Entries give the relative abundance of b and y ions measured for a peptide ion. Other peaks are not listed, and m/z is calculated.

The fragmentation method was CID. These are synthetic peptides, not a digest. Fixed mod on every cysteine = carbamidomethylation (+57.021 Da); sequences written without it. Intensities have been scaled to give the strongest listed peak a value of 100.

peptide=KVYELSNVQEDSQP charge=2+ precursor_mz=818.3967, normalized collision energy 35
228.171,1 [b2]
244.129,1 [y2]
331.161,2 [y3]
391.234,2 [b3]
446.188,1 [y4]
467.256,1 [b8(2+)]
520.277,3 [b4]
531.285,1 [b9(2+)]
575.231,1 [y5]
595.806,1 [b10(2+)]
633.361,15 [b5]
653.320,9 [b11(2+)]
696.836,13 [b12(2+)]
703.289,10 [y6]
720.393,7 [b6]
760.865,100 [b13(2+)]
802.358,2 [y7]
834.436,4 [b7]
916.401,3 [y8]
933.504,26 [b8]
1003.433,4 [y9]
1061.563,11 [b9]
1116.517,3 [y10]
1190.605,8 [b10]
1245.559,1 [y11]
1305.632,4 [b11]
1392.664,5 [b12]
1408.623,1 [y12]
1507.691,1 [y13]
1520.723,7 [b13]

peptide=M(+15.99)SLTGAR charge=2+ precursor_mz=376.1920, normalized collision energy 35
175.119,12 [y1]
202.616,1 [y4(2+)]
235.075,52 [b2]
246.156,6 [y2]
259.158,2 [y5(2+)]
303.178,46 [y3]
348.159,48 [b3]
404.225,100 [y4]
449.206,15 [b4]
506.228,4 [b5]
517.309,59 [y5]
577.265,3 [b6]
604.341,18 [y6]

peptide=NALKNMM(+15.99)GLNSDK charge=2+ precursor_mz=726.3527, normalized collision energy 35
262.140,6 [y2]
299.171,31 [b3]
317.164,1 [y6(2+)]
349.172,12 [y3]
410.196,5 [b7(2+)]
427.266,10 [b4]
456.202,8 [y8(2+)]
463.215,23 [y4]
495.249,6 [b9(2+)]
513.223,3 [y9(2+)]
541.309,13 [b5]
552.270,3 [b10(2+)]
576.299,11 [y5]
577.271,24 [y10(2+)]
633.320,68 [y6]
633.813,68 [y11(2+)]
653.300,12 [b12(2+)]
669.331,36 [y12(2+)]
672.350,7 [b6]
780.356,4 [y7]
819.385,13 [b7]
876.407,4 [b8]
911.396,21 [y8]
989.491,10 [b9]
1025.439,100 [y9]
1103.534,12 [b10]
1153.534,37 [y10]
1190.566,6 [b11]
1266.618,9 [y11]
1305.593,22 [b12]
1337.655,1 [y12]

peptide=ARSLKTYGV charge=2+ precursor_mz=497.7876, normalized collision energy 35
175.108,6 [y2]
228.146,6 [b2]
284.160,1 [y5(2+)]
315.178,5 [b3]
329.206,6 [b6(2+)]
338.171,18 [y3]
384.219,30 [y7(2+)]
410.737,44 [b7(2+)]
428.262,22 [b4]
439.219,40 [y4]
439.248,40 [b8(2+)]
462.269,3 [y8(2+)]
556.357,100 [b5]
567.314,6 [y5]
657.404,20 [b6]
680.398,3 [y6]
767.430,12 [y7]
820.468,11 [b7]
877.489,3 [b8]

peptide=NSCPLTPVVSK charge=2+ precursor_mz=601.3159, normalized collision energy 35
202.082,2 [b2]
234.145,4 [y2]
265.171,1 [y5(2+)]
333.213,2 [y3]
362.113,37 [b3]
372.237,1 [y7(2+)]
420.763,4 [y8(2+)]
432.282,1 [y4]
459.166,1 [b4]
500.778,60 [y9(2+)]
529.334,16 [y5]
544.294,6 [y10(2+)]
572.250,4 [b5]
630.382,9 [y6]
673.297,7 [b6]
743.466,6 [y7]
840.519,100 [y8]
869.419,2 [b8]
968.487,6 [b9]
1000.550,9 [y9]
1055.519,1 [b10]
1087.582,1 [y10]

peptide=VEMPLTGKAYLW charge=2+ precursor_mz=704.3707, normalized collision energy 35
205.097,11 [y1]
229.118,23 [b2]
318.181,22 [y2]
360.159,14 [b3]
369.203,2 [y6(2+)]
457.212,3 [b4]
464.252,2 [b9(2+)]
476.269,6 [y8(2+)]
481.245,10 [y3]
524.795,29 [y9(2+)]
545.784,7 [b10(2+)]
552.282,6 [y4]
570.296,7 [b5]
590.315,99 [y10(2+)]
602.326,51 [b11(2+)]
671.343,16 [b6]
680.377,7 [y5]
728.365,4 [b7]
737.398,29 [y6]
838.446,17 [y7]
856.460,5 [b8]
927.497,7 [b9]
951.530,5 [y8]
1048.583,100 [y9]
1090.560,36 [b10]
1179.623,13 [y10]
1203.644,67 [b11]
1308.666,1 [y11]

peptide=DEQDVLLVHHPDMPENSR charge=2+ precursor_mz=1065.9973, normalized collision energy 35
373.135,1 [b3]
376.194,3 [y3]
488.162,3 [b4]
505.237,1 [y4]
525.267,1 [b9(2+)]
541.738,1 [y9(2+)]
587.231,4 [b5]
593.796,1 [b10(2+)]
602.289,14 [y5]
610.267,2 [y10(2+)]
642.323,1 [b11(2+)]
659.802,1 [y11(2+)]
699.836,4 [b12(2+)]
700.315,7 [b6]
716.344,8 [y12(2+)]
733.330,83 [y6]
765.356,1 [b13(2+)]
772.886,6 [y13(2+)]
813.399,13 [b7]
822.420,22 [y14(2+)]
848.357,7 [y7]
878.404,1 [b15(2+)]
879.933,3 [y15(2+)]
912.467,12 [b8]
935.425,6 [b16(2+)]
943.963,5 [y16(2+)]
945.409,100 [y8]
978.941,1 [b17(2+)]
1008.484,28 [y17(2+)]
1049.526,27 [b9]
1082.468,46 [y9]
1186.585,58 [b10]
1219.527,72 [y10]
1283.638,4 [b11]
1318.596,26 [y11]
1398.665,48 [b12]
1431.680,16 [y12]
1529.705,15 [b13]
1544.764,6 [y13]
1626.758,1 [b14]
1643.832,1 [y14]
1755.801,5 [b15]
1758.859,1 [y15]
1869.844,1 [b16]
1956.876,1 [b17]

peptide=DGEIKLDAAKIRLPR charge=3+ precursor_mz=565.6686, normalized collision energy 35
173.056,3 [b2]
175.119,2 [y1]
193.132,1 [y3(2+)]
271.182,1 [y4(2+)]
272.142,2 [b5(2+)]
272.172,2 [y2]
302.098,24 [b3]
327.724,2 [y5(2+)]
385.256,4 [y3]
386.198,1 [b7(2+)]
391.772,2 [y6(2+)]
415.182,4 [b4]
457.235,1 [b9(2+)]
462.809,3 [y8(2+)]
541.357,4 [y4]
543.277,2 [b5]
640.912,100 [y11(2+)]
654.441,3 [y5]
656.361,9 [b6]
697.454,43 [y12(2+)]
712.417,2 [b13(2+)]
760.943,4 [b14(2+)]
761.975,4 [y13(2+)]
771.388,14 [b7]
782.536,3 [y6]
790.486,1 [y14(2+)]
842.425,1 [b8]
853.573,1 [y7]
913.463,1 [b9]
924.610,1 [y8]
1039.637,1 [y9]
1041.557,1 [b10]
1152.721,1 [y10]
1154.642,1 [b11]

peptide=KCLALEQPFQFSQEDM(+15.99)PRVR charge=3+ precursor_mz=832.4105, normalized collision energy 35
237.131,1 [b4(2+)]
264.174,1 [y4(2+)]
274.187,2 [y2]
289.133,3 [b2]
337.692,21 [y5(2+)]
358.194,1 [b6(2+)]
395.205,2 [y6(2+)]
402.217,2 [b3]
422.223,1 [b7(2+)]
430.288,1 [y3]
473.254,3 [b4]
523.756,1 [y8(2+)]
527.341,2 [y4]
544.284,1 [b9(2+)]
567.272,2 [y9(2+)]
586.338,6 [b5]
608.313,1 [b10(2+)]
640.806,3 [y10(2+)]
674.377,15 [y5]
704.836,3 [y11(2+)]
715.381,7 [b6]
725.363,3 [b12(2+)]
778.370,4 [y12(2+)]
789.393,12 [b13(2+)]
789.404,12 [y6]
826.896,1 [y13(2+)]
843.439,4 [b7]
890.925,23 [y14(2+)]
911.427,1 [b15(2+)]
918.446,1 [y7]
940.492,2 [b8]
955.447,44 [y15(2+)]
1011.989,44 [y16(2+)]
1033.472,1 [b17(2+)]
1046.505,1 [y8]
1047.507,61 [y17(2+)]
1087.560,1 [b9]
1104.049,66 [y18(2+)]
1111.522,2 [b18(2+)]
1133.537,1 [y9]
1161.056,2 [b19(2+)]
1184.065,100 [y19(2+)]
1215.619,1 [b10]
1280.605,1 [y10]
1362.688,1 [b11]
1408.664,1 [y11]
1449.719,1 [b12]
1555.732,1 [y12]
1577.778,1 [b13]
1652.785,1 [y13]
1706.821,1 [b14]
1821.848,7 [b15]
1909.886,1 [y15]
1968.883,1 [b16]

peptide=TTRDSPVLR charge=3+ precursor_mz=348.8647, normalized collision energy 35
144.605,1 [y2(2+)]
175.119,13 [y1]
180.106,1 [b3(2+)]
194.139,1 [y3(2+)]
203.103,6 [b2]
237.619,11 [b4(2+)]
242.666,90 [y4(2+)]
281.135,34 [b5(2+)]
286.182,12 [y5(2+)]
288.203,100 [y2]
329.661,62 [b6(2+)]
359.204,7 [b3]
379.196,23 [b7(2+)]
387.271,44 [y3]
421.746,26 [y7(2+)]
435.738,4 [b8(2+)]
472.270,25 [y8(2+)]
474.231,11 [b4]
484.324,44 [y4]
561.263,31 [b5]
571.356,7 [y5]
658.315,1 [b6]
686.383,1 [y6]
757.384,1 [b7]

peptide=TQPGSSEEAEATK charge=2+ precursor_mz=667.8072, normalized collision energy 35
230.114,17 [b2]
248.160,1 [y2]
319.198,1 [y3]
324.664,1 [y6(2+)]
327.166,1 [b3]
384.188,1 [b4]
432.701,1 [y8(2+)]
448.240,1 [y4]
471.220,1 [b5]
519.277,1 [y5]
553.254,100 [y11(2+)]
558.252,1 [b6]
617.283,1 [y12(2+)]
648.320,1 [y6]
687.294,1 [b7]
777.362,1 [y7]
816.337,1 [b8]
864.395,2 [y8]
887.374,1 [b9]
951.427,1 [y9]
1008.448,1 [y10]
1016.417,1 [b10]
1087.454,1 [b11]
1105.501,82 [y11]
1188.501,1 [b12]

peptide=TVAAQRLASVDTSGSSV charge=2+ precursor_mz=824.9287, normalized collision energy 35
272.160,1 [b3]
292.150,1 [y3]
343.198,1 [b4]
349.172,2 [y4]
406.243,1 [b8(2+)]
436.204,7 [y5]
471.256,1 [b5]
499.293,2 [b10(2+)]
537.251,8 [y6]
556.807,1 [b11(2+)]
589.804,1 [y12(2+)]
607.330,1 [b12(2+)]
627.357,5 [b6]
650.846,2 [b13(2+)]
652.278,48 [y7]
679.357,2 [b14(2+)]
689.352,4 [y14(2+)]
722.873,6 [b15(2+)]
724.871,7 [y15(2+)]
740.441,10 [b7]
751.347,9 [y8]
766.389,4 [b16(2+)]
774.405,1 [y16(2+)]
811.478,45 [b8]
838.379,16 [y9]
898.510,11 [b9]
909.416,7 [y10]
997.579,100 [b10]
1022.500,4 [y11]
1112.606,13 [b11]
1178.601,2 [y12]
1213.654,9 [b12]
1300.686,9 [b13]
1306.660,1 [y13]
1357.707,3 [b14]
1377.697,1 [y14]
1444.739,1 [b15]
1448.734,1 [y15]
1531.771,1 [b16]